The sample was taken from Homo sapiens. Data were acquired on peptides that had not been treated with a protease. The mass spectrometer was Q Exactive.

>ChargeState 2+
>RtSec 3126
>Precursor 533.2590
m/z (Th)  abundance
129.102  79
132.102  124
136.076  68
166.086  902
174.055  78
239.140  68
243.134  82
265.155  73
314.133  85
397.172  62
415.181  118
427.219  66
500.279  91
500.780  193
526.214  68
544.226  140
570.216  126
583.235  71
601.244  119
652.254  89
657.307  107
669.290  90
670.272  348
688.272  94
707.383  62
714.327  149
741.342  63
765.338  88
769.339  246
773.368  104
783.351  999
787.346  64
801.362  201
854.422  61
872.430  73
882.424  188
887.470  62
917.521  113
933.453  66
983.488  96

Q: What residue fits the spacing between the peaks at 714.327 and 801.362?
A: Measured gap 87.035 versus residue mass 87.032: a match to serine (S).

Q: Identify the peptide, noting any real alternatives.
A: IPSETEGSVF (confidence 99%)

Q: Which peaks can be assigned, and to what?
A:
mz,ion
166.086,y_1
265.155,y_2
314.133,internal PSE
415.181,internal PSET
427.219,b_4
544.226,internal PSETE
601.244,internal PSETEG
657.307,b_6
714.327,b_7
773.368,a_8
783.351,b_8-H2O
801.362,b_8
882.424,b_9-H2O

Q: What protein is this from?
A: General transcription factor 3C polypeptide 6 (GTF3C6, Q969F1), residues 197 to 206.

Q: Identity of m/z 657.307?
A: At m/z 657.307: b_6, corresponding to the first 6 residues (IPSETE), charge 1+.